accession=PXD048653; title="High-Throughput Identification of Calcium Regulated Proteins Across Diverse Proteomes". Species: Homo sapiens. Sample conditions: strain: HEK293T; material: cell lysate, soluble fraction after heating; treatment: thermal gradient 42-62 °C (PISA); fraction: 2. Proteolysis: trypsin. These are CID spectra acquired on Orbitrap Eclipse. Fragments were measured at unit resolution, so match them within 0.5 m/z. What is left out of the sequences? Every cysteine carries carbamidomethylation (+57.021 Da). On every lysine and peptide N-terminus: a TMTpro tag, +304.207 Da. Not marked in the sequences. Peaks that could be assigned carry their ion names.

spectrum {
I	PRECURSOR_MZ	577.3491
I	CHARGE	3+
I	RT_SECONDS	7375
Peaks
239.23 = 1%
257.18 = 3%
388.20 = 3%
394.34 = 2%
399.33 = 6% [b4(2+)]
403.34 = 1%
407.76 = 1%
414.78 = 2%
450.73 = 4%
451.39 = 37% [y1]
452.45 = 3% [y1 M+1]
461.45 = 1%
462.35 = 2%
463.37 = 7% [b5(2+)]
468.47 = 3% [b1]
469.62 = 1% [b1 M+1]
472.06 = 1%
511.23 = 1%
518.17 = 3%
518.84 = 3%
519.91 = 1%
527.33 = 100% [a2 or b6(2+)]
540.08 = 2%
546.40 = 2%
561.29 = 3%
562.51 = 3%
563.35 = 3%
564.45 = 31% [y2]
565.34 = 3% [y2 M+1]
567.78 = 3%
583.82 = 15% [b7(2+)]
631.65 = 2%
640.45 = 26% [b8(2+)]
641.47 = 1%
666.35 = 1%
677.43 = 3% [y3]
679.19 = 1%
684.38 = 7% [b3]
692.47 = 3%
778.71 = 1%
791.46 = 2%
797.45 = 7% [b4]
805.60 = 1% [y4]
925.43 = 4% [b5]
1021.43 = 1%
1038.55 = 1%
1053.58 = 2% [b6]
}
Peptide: YSEIQQLLK
How sure: 0.99
Competing matches: n/a
Mass error: -1.0 ppm
Intensity explained: 82%
Backbone bonds with an ion: 7 of 8
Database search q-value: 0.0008
Observed mass: 1729.025 Da
Stretches of unproven order: S2-E3